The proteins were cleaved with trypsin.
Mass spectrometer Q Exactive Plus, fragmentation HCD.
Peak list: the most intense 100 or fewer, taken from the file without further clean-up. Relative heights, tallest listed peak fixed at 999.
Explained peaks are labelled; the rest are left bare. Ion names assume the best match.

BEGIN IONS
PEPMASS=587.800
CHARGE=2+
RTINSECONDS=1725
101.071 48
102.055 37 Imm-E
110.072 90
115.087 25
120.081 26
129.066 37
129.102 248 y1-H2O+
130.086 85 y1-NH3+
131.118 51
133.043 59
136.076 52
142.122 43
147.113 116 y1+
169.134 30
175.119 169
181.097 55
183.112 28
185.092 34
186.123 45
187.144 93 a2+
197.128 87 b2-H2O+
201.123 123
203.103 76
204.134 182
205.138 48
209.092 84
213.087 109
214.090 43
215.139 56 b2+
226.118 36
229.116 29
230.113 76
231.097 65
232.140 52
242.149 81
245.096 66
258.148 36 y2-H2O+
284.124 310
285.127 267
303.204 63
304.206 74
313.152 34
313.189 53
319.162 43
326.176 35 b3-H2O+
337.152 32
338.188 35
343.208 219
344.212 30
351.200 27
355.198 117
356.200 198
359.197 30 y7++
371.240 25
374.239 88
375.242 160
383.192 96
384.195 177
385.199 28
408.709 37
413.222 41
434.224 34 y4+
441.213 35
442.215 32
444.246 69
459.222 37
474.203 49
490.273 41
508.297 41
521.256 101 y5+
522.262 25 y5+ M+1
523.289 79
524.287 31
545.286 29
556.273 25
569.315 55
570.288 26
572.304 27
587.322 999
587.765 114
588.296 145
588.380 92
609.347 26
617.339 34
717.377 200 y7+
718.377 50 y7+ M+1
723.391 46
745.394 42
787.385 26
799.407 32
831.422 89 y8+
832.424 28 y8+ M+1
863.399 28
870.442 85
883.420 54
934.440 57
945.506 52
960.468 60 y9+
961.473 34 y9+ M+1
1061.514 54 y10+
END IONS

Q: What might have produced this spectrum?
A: ITENPVSTGEK
How sure: very strong, 99%
Competing matches: none

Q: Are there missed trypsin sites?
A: It has none.